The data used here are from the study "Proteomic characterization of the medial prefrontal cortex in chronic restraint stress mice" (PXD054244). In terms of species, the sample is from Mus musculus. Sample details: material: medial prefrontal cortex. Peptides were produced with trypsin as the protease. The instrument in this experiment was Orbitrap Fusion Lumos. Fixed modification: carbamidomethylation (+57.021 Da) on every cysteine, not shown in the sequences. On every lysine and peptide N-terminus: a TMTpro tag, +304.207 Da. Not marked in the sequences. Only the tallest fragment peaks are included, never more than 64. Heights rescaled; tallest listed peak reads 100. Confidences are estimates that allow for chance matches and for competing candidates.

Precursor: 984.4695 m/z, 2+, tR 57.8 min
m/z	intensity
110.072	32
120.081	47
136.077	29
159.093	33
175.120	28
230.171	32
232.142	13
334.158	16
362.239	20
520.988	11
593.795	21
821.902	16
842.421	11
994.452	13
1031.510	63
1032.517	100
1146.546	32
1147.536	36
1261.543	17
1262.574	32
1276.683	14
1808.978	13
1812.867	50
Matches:
1. GVMDDDGYFWFVGR, probability 99%
PTMs: only the fixed ones | Formula: C85[13C]7H127N19[15N]2O25S | Monoisotopic mass: 1966.9208 Da | Precursor error: +1.8 ppm | Intensity explained: 43% | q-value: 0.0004 | Source protein: Acyl-coenzyme A synthetase ACSM4, mitochondrial (Acsm4, Q80W40) | Residues: 457-470 | Precursor neutral mass: 1966.924 Da
Interpreted peaks: 120.081 immonium F, 136.077 immonium Y, 159.093 immonium W, 175.120 y1, 232.142 y2, 334.158 internal FW, 362.239 b1, 994.452 b7, 1031.510 y8, 1146.546 y9